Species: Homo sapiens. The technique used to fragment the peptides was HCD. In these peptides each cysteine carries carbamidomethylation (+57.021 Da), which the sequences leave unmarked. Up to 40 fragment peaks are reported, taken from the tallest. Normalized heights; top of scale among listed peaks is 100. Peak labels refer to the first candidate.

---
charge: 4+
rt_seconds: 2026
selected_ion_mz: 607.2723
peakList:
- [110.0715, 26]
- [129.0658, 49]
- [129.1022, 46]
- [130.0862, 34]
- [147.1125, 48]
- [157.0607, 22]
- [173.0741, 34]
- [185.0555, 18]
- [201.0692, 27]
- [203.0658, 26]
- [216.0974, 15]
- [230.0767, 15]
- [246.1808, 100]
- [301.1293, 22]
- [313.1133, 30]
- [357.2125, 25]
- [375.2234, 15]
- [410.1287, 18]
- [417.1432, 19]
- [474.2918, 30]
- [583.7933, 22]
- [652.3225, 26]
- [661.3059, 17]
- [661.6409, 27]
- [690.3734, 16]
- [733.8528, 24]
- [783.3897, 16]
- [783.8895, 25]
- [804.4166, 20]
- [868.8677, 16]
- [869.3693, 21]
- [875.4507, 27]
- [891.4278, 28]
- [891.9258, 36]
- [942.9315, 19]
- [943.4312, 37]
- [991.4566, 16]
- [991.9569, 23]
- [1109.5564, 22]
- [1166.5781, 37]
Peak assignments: y2 (246.1808), y1 (147.1125), y1-H2O (129.1022), y11 (1166.5781), y16^2 iso1 (891.9258), y1-NH3 (130.0862), y4 (474.2918), y16^2 (891.4278), y8 (875.4507), Imm-H (110.0715), y12^2 (652.3225), int(SD) (203.0658), y3-H2O (357.2125), y14^2 iso1 (783.8895), y13^2 (733.8528), y10 (1109.5564), y11^2 (583.7933), int(YH) (301.1293), y7 (804.4166), int(SD-H2O) (185.0555), y14^2 (783.3897), y3 (375.2234), int(DN) (230.0767)
Possible sequences:
* ASDNPCSEVYHGPHANSEVEVK (99%)
PTMs: only the fixed ones
Organism: Homo sapiens
Order not shown by the fragments: A1-C6, S7-E8, P13-H14, N16-E18